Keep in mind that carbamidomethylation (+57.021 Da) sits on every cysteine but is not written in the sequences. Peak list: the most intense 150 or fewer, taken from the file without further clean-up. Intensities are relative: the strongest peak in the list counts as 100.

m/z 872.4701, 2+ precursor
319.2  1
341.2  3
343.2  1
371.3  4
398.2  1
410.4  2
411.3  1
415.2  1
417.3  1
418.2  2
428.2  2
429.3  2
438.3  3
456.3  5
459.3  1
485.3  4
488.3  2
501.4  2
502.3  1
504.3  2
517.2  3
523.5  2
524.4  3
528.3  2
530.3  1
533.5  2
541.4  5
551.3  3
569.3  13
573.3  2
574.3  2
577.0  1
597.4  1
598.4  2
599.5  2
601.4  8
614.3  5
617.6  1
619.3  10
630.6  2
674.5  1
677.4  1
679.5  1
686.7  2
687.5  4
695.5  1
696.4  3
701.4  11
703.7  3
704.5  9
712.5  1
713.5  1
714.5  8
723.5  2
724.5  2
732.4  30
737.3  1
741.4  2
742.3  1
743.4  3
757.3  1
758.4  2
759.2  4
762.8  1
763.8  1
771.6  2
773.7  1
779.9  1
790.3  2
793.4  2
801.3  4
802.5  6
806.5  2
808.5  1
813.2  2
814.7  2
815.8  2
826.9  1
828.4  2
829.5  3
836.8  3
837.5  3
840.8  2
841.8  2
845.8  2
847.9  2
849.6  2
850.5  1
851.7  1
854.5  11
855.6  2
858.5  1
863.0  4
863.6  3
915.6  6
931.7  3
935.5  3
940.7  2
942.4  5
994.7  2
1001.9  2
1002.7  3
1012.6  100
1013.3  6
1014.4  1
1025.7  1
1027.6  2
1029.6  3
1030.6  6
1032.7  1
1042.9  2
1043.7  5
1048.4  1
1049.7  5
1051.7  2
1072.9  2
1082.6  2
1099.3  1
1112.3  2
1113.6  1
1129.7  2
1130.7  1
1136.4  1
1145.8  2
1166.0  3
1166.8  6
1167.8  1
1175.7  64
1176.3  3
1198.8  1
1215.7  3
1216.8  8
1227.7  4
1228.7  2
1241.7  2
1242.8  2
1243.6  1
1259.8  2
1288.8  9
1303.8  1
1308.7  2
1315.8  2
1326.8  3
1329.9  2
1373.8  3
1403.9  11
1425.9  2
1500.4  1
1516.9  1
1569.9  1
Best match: GGIIDIYPLTSENPVR - very high
Molecular formula: C78H126N20O25
Calculated monoisotopic mass: 1742.9203 Da
Error: +3.1 ppm
Matched intensity: 52%
Species: Bacillus subtilis
Neutral mass: 1742.926 Da
Order not shown by the fragments: G1-I4, P14-R16
Fragment assignments:
y3 +PVR 371.3
y4 +N 485.3
y5 +E 614.3
y6 +S 701.4
y7 +T 802.5
y8 +L 915.6
y9 +P 1012.6
y10 +Y 1175.7
y11 +I 1288.8
y12 +D 1403.9
b4 341.2
b5 +D 456.3
b6 +I 569.3
b7 +Y 732.4
b8 +P 829.5
b10 +LT 1043.7
b12 +SE 1259.8
b13 +N 1373.8
b5-H2O 438.3
b6-H2O 551.3
b7-H2O 714.5
b12-H2O 1241.7
a6 541.4
a7 704.5
b12-H2O iso1 1242.8

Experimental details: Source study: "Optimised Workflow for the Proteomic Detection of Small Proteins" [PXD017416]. This one is from Bacillus subtilis subsp. subtilis str. 168. Sample conditions: strain: 168 trp+; material: cells; extract: trypsin digest; method: LTQ Orbitrap Elite, CID. enzyme=trypsin. Fragmentation mode: CID. MS2 resolution: low (0.5 m/z tolerance).